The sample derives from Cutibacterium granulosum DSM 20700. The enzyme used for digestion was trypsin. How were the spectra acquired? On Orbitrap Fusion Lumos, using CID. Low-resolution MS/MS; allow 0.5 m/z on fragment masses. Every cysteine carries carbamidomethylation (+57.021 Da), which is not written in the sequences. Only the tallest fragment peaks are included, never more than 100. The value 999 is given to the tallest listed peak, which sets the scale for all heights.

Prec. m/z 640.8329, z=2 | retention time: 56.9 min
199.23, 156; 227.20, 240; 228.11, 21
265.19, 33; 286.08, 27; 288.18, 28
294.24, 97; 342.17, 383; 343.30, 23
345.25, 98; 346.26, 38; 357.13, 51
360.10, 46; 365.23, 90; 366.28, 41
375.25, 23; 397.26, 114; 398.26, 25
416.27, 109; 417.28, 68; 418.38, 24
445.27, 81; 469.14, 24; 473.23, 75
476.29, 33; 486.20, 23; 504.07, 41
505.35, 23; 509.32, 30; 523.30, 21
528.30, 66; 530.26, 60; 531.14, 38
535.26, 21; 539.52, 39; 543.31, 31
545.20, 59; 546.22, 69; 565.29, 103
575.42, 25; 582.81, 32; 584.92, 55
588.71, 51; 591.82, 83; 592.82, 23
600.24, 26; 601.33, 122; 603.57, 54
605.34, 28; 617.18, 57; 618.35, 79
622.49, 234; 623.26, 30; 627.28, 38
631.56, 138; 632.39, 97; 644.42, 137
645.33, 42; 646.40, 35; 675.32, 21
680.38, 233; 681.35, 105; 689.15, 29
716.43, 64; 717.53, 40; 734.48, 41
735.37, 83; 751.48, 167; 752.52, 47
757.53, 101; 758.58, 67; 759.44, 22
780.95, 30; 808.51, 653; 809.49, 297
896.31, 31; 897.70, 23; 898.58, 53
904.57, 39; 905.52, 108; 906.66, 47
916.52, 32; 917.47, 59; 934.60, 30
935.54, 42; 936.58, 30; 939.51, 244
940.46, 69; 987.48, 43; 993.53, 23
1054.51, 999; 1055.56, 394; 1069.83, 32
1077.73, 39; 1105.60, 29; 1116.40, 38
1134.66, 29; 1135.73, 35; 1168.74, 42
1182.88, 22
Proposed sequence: LIDMGADSIAFK - 99%
PTMs: none; Mass error: +2.4 ppm; Explained intensity: 56%; Bonds covered: 9 of 11; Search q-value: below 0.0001; Observed mass: 1279.651 Da; Order taken from the database: S8-I9
Explained peaks: y2 at 294.24 | y3 at 365.23 | y5 at 565.29 | y6 at 680.38 | y7 at 751.48 | y8 at 808.51 | y9 at 939.51 | y10 at 1054.51 | b2 at 227.20 | b3 at 342.17 | b4 at 473.23 | b5 at 530.26 | b6 at 601.33 | b7 at 716.43 | b9 at 916.52 | b10 at 987.48 | b11 at 1134.66 | a2 at 199.23 | a4 at 445.27 | y6 13C at 681.35 | y7 13C at 752.52 | y8 13C at 809.49 | y9 13C at 940.46 | y10 13C at 1055.56